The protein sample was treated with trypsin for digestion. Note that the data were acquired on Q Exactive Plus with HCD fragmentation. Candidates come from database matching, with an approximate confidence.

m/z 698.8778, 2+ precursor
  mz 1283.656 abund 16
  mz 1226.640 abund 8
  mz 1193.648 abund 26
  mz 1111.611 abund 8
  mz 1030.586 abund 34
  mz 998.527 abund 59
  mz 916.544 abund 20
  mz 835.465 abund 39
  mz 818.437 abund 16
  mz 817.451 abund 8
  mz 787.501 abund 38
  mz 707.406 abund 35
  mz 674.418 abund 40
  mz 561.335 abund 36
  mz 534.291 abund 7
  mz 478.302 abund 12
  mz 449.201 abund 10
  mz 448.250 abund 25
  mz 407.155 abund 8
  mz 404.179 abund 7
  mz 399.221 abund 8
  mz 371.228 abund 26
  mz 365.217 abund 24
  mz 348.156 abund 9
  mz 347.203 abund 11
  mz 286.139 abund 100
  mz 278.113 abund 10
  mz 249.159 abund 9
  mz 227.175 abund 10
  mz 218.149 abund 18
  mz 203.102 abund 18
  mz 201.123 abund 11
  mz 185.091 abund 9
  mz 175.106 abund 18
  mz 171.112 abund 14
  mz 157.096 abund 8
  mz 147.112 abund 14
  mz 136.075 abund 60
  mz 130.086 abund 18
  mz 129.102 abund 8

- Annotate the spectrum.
  129.102 = y1-H2O; 130.086 = y1-NH3; 136.075 = Imm-Y; 147.112 = y1; 171.112 = b2; 201.123 = y2-NH3; 218.149 = y2; 286.139 = b3; 365.217 = y3; 371.228 = a4; 399.221 = b4; 449.201 = int. GDLY; 478.302 = y4; 707.406 = y6; 817.451 = y7-H2O; 818.437 = y7-NH3; 835.465 = y7; 998.527 = y8; 1111.611 = y9; 1226.640 = y10; 1283.656 = y11

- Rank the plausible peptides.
  LGDLYQTQIFAK - 0.99